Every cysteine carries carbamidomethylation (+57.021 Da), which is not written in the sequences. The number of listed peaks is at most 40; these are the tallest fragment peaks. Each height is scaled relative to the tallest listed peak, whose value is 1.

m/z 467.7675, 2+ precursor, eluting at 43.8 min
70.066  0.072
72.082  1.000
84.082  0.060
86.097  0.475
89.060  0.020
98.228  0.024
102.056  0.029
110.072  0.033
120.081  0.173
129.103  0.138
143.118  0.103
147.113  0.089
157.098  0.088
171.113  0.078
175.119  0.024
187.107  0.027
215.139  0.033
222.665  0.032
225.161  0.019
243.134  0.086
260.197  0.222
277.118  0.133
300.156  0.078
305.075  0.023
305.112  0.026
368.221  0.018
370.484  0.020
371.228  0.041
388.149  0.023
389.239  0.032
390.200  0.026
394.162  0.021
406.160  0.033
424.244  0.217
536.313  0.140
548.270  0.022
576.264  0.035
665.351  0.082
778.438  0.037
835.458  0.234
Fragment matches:
- y1 +K, 147.113
- y2 +L, 260.197
- y3 +E, 389.239
- y4 +F, 536.313
- y5 +E, 665.351
- y6 +L, 778.438
- y7 +G, 835.458
- b2 +VG, 157.098
- y3-H2O, 371.228
- a2, 129.103
- internal-GL-CO, 143.118
- internal-GL, 171.113
- internal-LE-CO, 215.139
- internal-LE, 243.134
- internal-EF, 277.118
- internal-GLE, 300.156
- internal-EFE-H2O, 388.149
- internal-LEF, 390.200
- internal-EFE, 406.160
- Imm-V, 72.082
- Imm-K-NH3, 84.082
- Imm-L/I, 86.097
- Imm-E, 102.056
- Imm-F, 120.081
Proposed peptides: {"VGLEFELK": "99%"}
Molecular formula: C44H71N9O13
Monoisotopic mass: 933.5171 Da
Matched intensity: 84%
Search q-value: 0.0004
Protein: UBX domain-containing protein (SMACR_01455, A0A8S8ZTB5)
Location: 529-536
Measured neutral mass: 933.520 Da
Stretches of unproven order: none

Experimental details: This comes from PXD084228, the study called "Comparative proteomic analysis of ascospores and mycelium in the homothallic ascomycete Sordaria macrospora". Sample: Sordaria macrospora. Mycelium (liquid SWG, 4 days) or ascospores (solid SWG, 9-12 days) ground in liquid nitrogen, lysed; 12% SDS-PAGE lanes cut into 6 slices, in-gel digestion, C18 STAGE tips; nanoLC C18 on Q Exactive HF, data-dependent top-10 HCD. Sample conditions: genotype: wild type; medium: SWG medium. The peptides result from digestion with trypsin. Fragmentation by HCD; spectra measured on Q Exactive HF.